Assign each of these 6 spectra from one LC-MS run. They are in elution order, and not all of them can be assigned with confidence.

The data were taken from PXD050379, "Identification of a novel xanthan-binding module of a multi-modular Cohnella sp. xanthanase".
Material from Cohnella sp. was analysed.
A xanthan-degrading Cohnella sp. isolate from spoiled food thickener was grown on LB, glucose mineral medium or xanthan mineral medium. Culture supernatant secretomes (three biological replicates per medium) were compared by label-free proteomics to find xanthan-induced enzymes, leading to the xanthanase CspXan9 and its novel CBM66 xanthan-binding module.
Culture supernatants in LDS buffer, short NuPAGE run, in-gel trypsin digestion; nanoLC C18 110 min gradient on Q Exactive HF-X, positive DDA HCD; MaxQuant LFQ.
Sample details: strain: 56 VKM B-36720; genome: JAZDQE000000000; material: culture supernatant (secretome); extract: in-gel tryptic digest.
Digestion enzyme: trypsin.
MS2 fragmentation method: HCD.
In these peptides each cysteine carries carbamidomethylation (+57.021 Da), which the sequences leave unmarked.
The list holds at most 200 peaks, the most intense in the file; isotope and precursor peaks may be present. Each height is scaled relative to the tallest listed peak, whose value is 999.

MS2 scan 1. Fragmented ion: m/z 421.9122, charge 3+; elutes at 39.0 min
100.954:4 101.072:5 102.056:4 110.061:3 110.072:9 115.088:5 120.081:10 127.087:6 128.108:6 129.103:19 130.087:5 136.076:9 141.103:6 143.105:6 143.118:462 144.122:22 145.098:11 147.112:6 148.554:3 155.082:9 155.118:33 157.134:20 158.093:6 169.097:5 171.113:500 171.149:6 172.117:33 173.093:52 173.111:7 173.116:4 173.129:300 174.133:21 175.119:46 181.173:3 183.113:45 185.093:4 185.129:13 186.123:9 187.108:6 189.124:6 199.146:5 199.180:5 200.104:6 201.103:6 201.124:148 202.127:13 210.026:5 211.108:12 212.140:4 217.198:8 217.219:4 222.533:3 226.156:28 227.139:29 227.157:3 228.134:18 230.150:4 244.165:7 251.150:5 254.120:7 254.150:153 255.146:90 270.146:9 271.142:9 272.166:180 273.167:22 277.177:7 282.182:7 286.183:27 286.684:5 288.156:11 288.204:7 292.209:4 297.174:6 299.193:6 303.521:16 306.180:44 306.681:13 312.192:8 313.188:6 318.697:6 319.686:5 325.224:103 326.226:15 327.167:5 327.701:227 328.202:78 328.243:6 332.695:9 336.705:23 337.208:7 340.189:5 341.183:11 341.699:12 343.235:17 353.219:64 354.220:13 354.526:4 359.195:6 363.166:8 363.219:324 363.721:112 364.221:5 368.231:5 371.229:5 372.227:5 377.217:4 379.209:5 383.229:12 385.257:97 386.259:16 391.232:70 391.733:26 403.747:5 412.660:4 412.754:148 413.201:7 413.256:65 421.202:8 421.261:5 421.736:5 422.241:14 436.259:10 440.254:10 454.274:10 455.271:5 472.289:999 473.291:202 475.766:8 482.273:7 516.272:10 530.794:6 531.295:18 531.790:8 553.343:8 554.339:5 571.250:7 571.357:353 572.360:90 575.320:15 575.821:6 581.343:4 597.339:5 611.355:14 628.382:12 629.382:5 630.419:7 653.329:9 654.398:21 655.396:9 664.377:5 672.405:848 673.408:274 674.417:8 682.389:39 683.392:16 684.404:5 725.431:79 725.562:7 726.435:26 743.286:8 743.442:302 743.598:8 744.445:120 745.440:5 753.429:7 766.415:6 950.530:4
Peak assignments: no assignments
Top candidate: unidentified
Precursor neutral mass: 1262.715 Da

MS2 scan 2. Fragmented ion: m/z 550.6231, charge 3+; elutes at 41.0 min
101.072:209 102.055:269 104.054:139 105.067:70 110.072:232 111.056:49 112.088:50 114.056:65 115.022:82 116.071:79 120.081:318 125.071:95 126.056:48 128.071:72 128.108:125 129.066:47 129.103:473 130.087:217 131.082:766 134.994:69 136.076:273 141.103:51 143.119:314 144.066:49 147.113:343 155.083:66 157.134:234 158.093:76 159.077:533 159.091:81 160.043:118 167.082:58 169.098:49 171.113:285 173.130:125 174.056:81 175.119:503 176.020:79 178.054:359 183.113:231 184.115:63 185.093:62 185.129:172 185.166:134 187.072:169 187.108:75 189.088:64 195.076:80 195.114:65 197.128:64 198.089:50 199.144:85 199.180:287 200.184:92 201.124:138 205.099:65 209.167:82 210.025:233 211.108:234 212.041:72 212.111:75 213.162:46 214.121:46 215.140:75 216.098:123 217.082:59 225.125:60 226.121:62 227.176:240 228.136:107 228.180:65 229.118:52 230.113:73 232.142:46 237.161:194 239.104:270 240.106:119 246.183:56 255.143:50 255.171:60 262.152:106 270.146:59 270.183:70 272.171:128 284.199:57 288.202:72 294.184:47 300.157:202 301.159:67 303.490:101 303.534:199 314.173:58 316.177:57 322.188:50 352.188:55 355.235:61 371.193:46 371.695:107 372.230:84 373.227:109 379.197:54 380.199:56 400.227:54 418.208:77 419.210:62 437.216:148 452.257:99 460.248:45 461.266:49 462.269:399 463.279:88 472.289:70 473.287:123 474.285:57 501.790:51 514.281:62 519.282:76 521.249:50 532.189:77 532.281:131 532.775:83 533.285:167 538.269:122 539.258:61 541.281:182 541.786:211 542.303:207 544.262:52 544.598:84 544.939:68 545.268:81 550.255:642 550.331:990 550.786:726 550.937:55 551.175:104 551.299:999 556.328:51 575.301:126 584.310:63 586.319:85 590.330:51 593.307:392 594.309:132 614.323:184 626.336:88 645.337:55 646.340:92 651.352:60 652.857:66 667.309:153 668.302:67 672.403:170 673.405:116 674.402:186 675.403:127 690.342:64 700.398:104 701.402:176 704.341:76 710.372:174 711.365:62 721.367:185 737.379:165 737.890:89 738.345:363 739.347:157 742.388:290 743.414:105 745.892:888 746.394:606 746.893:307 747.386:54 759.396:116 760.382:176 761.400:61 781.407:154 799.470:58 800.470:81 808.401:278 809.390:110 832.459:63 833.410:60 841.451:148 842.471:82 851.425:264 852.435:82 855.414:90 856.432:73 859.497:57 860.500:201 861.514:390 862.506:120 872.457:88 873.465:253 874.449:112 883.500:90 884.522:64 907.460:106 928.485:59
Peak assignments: 101.07 is imm(Q); 104.05 is imm(M); 112.09 is imm(R-17); 131.08 is a2; 158.09 is y1-17; 159.08 is b2; 175.12 is y1; 230.11 is b3; 262.15 is y2; 352.19 is y6-18^2; 371.70 is b7^2; 462.27 is y4; 575.30 is y5-18; 593.31 is y5; 594.31 is y5 13C; 614.32 is b6; 652.86 is y11^2; 704.34 is y6-17; 710.37 is y12^2; 721.37 is y6; 737.38 is y13-17^2; 742.39 is b7; 745.89 is y13^2; 746.39 is y13^2 13C; 746.89 is y13^2 13C2; 781.41 is y14^2; 808.40 is y7; 841.45 is b8; 907.46 is y8; 928.49 is b9
Top candidate: SAADRLQVSQMSISR with an M+1 precursor (99%)
Share of listed intensity explained: 25%; Precursor neutral mass: 1648.847 Da (M+1 peak); Stretches of unproven order: R5-L6, S12-I13

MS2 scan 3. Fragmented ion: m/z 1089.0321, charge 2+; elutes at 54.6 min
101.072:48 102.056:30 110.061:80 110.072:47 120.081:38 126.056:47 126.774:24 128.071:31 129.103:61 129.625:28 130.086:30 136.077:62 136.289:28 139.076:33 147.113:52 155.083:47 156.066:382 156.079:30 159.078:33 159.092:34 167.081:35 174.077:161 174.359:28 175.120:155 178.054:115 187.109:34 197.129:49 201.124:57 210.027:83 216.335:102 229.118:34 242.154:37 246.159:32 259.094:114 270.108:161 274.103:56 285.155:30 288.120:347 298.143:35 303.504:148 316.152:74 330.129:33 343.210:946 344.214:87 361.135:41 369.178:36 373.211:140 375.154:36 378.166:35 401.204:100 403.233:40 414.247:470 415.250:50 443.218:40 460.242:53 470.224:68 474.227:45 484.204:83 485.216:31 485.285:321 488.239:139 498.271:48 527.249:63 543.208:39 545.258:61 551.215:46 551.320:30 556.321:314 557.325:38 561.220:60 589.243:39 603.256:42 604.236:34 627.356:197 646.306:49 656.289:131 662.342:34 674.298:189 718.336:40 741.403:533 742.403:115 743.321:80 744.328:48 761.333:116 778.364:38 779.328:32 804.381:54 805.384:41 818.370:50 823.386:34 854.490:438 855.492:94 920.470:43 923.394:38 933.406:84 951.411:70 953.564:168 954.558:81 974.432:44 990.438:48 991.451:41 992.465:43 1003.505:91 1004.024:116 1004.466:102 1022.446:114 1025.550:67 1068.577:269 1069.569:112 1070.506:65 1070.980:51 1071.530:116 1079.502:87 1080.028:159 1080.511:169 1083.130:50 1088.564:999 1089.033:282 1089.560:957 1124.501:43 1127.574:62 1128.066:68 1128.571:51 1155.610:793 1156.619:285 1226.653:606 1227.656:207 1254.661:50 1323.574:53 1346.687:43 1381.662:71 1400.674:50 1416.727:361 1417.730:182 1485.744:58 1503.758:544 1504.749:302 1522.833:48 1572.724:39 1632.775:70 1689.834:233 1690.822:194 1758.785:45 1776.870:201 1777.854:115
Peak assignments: 102.06 is imm(E); 155.08 is b2-18; 159.09 is imm(W); 175.12 is y1; 246.16 is y2; 270.11 is b3-18; 274.10 is internal SGE; 288.12 is b3; 298.14 is internal DLS-18; 316.15 is internal DLS; 343.21 is y3; 344.21 is y3 13C; 373.21 is a4; 401.20 is b4; 414.25 is y4; 415.25 is y4 13C; 460.24 is a5; 470.22 is b5-18; 485.29 is y5; 488.24 is b5; 527.25 is b6-18; 545.26 is b6; 556.32 is y6; 557.33 is y6 13C; 646.31 is a7; 656.29 is b7-18; 674.30 is b7; 1080.03 is parent-18^2; 1080.51 is parent-17^2; 1089.03 is parent^2; 1485.74 is y15-18; 1503.76 is y15; 1504.75 is y15 13C; 1689.83 is y17; 1776.87 is y18
Top candidate: ATDLSGEAW(+3.99)ATDVVNSAAAPAR (35%)
Precursor neutral mass: 2176.050 Da

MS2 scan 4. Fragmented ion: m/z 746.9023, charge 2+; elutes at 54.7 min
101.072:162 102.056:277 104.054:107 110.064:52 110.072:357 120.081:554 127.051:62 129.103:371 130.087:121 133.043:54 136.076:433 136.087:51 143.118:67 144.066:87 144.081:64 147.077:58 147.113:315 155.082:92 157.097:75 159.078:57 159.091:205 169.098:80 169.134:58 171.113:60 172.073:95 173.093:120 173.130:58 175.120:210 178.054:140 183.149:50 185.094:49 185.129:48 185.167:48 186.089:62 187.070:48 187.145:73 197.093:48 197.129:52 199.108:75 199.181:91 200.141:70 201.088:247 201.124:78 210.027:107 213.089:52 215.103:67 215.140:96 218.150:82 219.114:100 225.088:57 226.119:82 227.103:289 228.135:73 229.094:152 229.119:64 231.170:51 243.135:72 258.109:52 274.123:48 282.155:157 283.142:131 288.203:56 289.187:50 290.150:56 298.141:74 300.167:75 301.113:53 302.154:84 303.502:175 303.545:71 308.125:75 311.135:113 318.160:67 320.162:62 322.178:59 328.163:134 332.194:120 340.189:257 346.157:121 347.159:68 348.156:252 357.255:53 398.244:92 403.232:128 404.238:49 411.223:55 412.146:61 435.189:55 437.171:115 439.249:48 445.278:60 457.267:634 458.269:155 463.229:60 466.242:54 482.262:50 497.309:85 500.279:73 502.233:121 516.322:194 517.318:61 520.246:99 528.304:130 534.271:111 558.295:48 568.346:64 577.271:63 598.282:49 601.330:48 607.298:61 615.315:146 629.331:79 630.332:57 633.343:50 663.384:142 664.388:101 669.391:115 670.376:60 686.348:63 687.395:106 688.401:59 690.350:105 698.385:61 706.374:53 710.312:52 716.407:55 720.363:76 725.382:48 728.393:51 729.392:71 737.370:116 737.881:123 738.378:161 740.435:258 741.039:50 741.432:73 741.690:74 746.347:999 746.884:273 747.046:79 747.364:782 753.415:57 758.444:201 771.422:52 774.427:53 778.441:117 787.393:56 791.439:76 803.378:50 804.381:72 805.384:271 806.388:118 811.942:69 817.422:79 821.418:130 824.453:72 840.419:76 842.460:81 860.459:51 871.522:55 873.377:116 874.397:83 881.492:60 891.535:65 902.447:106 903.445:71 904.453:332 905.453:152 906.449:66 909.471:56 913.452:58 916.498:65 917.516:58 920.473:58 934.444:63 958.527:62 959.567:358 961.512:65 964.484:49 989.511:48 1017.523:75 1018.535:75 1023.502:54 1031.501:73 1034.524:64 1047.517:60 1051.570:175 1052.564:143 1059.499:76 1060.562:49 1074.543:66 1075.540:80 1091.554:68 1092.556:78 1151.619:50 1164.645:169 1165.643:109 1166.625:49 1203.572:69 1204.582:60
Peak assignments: 101.07 is imm(Q); 129.10 is y1-18; 130.09 is y1-17; 133.04 is imm(C(cam)); 136.08 is imm(Y); 147.11 is y1; 172.07 is b2; 229.09 is b3; 300.17 is a4; 311.14 is b4-17; 328.16 is b4; 332.19 is y3; 445.28 is y4; 516.32 is y5; 778.44 is y7; 891.54 is y8; 1034.52 is y9-17; 1051.57 is y9; 1164.65 is y10; 1165.64 is y10 13C
Top candidate: GNGVICIYVAIGQK with an M+1 precursor (98%)
Share of listed intensity explained: 14%; Precursor neutral mass: 1491.790 Da (M+1 peak); Stretches of unproven order: G1-N2, Y8-V9, G12-Q13

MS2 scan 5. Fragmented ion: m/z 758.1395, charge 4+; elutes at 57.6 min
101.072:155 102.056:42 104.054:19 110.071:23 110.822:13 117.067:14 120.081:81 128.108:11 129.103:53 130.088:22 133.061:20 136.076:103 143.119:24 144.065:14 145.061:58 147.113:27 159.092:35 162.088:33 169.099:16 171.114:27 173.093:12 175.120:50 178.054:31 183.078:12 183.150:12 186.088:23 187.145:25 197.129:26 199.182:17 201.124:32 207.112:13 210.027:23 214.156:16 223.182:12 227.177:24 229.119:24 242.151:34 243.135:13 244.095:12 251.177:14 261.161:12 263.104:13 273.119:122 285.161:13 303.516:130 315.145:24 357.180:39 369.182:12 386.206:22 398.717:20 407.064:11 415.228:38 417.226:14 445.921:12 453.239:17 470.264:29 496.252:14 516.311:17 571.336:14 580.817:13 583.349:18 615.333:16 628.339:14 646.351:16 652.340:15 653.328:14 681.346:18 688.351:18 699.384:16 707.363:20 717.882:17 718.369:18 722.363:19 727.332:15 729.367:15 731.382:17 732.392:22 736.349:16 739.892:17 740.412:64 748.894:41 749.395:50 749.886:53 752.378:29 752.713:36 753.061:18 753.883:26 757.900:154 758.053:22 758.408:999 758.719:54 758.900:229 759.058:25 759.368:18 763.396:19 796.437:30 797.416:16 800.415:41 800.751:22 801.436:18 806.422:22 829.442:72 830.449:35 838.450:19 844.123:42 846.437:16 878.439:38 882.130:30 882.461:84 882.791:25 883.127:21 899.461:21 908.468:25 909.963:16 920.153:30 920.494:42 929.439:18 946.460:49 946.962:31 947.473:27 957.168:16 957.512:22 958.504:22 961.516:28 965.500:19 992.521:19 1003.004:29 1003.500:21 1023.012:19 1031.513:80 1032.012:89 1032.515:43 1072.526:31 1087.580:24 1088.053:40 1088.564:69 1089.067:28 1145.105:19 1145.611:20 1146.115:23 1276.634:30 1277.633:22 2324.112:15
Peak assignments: no assignments
Top candidate: not identified
Precursor neutral mass: 3028.529 Da

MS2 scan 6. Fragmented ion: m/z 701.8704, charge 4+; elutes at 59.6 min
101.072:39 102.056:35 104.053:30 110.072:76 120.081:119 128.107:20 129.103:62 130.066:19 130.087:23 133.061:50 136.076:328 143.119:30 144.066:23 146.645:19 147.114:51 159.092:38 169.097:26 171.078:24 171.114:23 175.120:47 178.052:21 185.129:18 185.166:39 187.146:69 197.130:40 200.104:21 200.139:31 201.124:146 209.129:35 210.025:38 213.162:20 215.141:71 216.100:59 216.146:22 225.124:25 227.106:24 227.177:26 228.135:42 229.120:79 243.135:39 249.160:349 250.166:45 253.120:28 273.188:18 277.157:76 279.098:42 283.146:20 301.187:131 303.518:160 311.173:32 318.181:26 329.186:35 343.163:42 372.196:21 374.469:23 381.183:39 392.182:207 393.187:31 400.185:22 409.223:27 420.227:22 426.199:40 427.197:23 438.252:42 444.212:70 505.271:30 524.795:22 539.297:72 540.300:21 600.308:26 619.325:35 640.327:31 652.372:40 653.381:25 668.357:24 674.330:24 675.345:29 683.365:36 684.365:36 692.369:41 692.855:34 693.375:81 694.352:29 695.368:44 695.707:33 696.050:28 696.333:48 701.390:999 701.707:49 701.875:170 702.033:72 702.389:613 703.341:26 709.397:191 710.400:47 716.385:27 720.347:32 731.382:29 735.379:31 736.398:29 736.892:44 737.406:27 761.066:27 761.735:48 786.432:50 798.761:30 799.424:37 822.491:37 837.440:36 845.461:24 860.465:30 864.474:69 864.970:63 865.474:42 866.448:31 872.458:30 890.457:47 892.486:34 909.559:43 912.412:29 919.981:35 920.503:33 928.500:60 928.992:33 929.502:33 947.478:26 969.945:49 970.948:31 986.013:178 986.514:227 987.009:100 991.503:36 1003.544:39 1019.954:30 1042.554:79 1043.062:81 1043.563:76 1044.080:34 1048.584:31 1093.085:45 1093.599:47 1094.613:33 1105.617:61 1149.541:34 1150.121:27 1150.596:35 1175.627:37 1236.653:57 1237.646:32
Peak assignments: 101.07 is imm(Q); 102.06 is imm(E); 104.05 is imm(M); 110.07 is imm(H); 129.10 is y1-18; 130.09 is y1-17; 136.08 is imm(Y); 143.12 is internal LG-28; 147.11 is y1; 171.11 is internal LG; 187.15 is internal TI-28; 197.13 is internal TI-18; 200.14 is internal LN-28; 201.12 is internal DL-28; 215.14 is internal TI; 216.10 is internal NT; 216.15 is internal TI 13C; 225.12 is internal EL-18; 228.14 is internal LN; 229.12 is internal DL; 243.14 is internal EL; 249.16 is a2; 250.17 is a2 13C; 277.16 is b2; 279.10 is internal YD; 301.19 is y3; 311.17 is internal LNT-18; 318.18 is y6-17^2; 329.19 is internal LNT; 343.16 is internal DLN; 392.18 is b3; 393.19 is internal THPG; 400.19 is internal DQGV; 409.22 is internal GLTH; 438.25 is y4; 444.21 is internal DLNT; 505.27 is b4; 524.80 is y10^2; 539.30 is y5; 540.30 is y5 13C; 619.33 is y18^3; 652.37 is y6; 653.38 is y6 13C; 668.36 is y13^2; 692.37 is y7-17; 693.38 is y7-17 13C; 695.37 is y20^3; 695.71 is y20^3 13C; 709.40 is y7; 710.40 is y7 13C; 720.35 is b6; 736.89 is y14^2; 786.43 is y15^2; 822.49 is y8; 864.47 is y17^2; 864.97 is y17^2 13C; 865.47 is y17^2 13C2; 919.98 is y18-17^2; 928.50 is y18^2; 986.01 is y19^2; 986.51 is y19^2 13C; 987.01 is y19^2 13C2; 991.50 is b18^2; 1042.55 is y20^2; 1043.06 is y20^2 13C; 1043.56 is y20^2 13C2; 1048.58 is y10; 1093.09 is y21^2; 1105.62 is y11; 1150.12 is y22^2; 1236.65 is y12; 1237.65 is y12 13C
Top candidate: LYDLNTIDQGVVHVMGPELGLTHPGK with an M+1 precursor (95%)
Share of listed intensity explained: 52%; Precursor neutral mass: 2803.452 Da (M+1 peak); Stretches of unproven order: L1-Y2, G10-V11, P17-E18, P24-G25